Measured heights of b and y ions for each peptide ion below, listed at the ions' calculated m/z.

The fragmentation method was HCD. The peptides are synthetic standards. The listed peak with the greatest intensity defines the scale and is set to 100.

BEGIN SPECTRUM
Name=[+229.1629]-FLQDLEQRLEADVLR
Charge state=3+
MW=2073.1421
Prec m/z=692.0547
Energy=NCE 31
m/z (Th)|abundance|ion
175.119|25|y1
387.271|50|y3
550.315|50|y9(2+)
671.378|88|y11(2+)
733.408|62|b4
844.446|100|b12(2+)
893.980|25|b13(2+)
950.523|25|b14(2+)
975.535|25|b6
END SPECTRUM

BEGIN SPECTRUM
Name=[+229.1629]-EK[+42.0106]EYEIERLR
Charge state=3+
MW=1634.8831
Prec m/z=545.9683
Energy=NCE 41
m/z (Th)|abundance|ion
175.119|90|y1
222.656|34|y3(2+)
265.163|9|b2(2+)
287.177|4|y4(2+)
288.203|29|y2
329.684|10|b3(2+)
343.719|46|y5(2+)
359.213|36|b1
408.240|4|y6(2+)
444.304|10|y3
489.772|28|y7(2+)
529.318|84|b2
554.293|4|y8(2+)
573.347|8|y4
639.346|17|y9(2+)
658.361|100|b3
674.851|8|b8(2+)
686.431|9|y5
731.393|9|b9(2+)
815.473|4|y6
821.424|22|b4
950.467|19|b5
978.537|4|y7
1063.551|3|b6
1107.579|1|y8
1192.594|4|b7
1277.685|2|y9
END SPECTRUM

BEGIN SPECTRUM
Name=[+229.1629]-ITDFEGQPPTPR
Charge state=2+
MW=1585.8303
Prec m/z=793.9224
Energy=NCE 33
m/z (Th)|abundance|ion
175.119|10|y1
272.172|23|y2
343.254|77|b1
444.302|19|b2
470.272|4|y4
559.329|100|b3
567.325|54|y5
695.383|4|y6
706.397|15|b4
752.405|39|y7
835.440|26|b5
881.448|9|y8
892.461|11|b6
1020.520|49|b7
1028.516|48|y9
1117.573|1|b8
1143.543|9|y10
1244.591|32|y11
1315.673|3|b10
END SPECTRUM

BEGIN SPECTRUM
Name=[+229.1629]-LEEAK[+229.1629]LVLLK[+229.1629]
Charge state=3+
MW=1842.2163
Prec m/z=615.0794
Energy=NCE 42
m/z (Th)|abundance|ion
343.254|35|b1
376.276|100|y1
472.297|35|b2
489.360|57|y2
515.321|48|b5(2+)
571.863|66|b6(2+)
586.431|20|y6(2+)
601.339|34|b3
602.444|73|y3
621.397|69|b7(2+)
672.377|15|b4
677.939|50|b8(2+)
686.471|13|y8(2+)
701.512|38|y4
734.481|19|b9(2+)
750.992|23|y9(2+)
814.596|23|y5
1029.635|7|b5
1241.787|6|b7
END SPECTRUM

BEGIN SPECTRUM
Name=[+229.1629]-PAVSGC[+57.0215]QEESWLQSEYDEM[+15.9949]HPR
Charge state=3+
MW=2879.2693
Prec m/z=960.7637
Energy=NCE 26
m/z (Th)|abundance|ion
175.119|7|y1
272.172|69|y2
398.260|15|b2
409.231|17|y3
497.328|42|b3
584.361|13|b4
590.240|11|y9(2+)
641.382|14|b5
654.270|19|y10(2+)
685.309|24|y5
710.812|18|y11(2+)
800.336|21|y6
801.413|19|b6
803.851|9|y12(2+)
847.367|12|y13(2+)
929.471|100|b7
963.399|28|y7
1058.514|24|b8
1092.442|24|y8
1179.474|57|y9
1187.556|30|b9
1274.588|42|b10
1307.532|40|y10
1420.616|18|y11
1460.668|16|b11
END SPECTRUM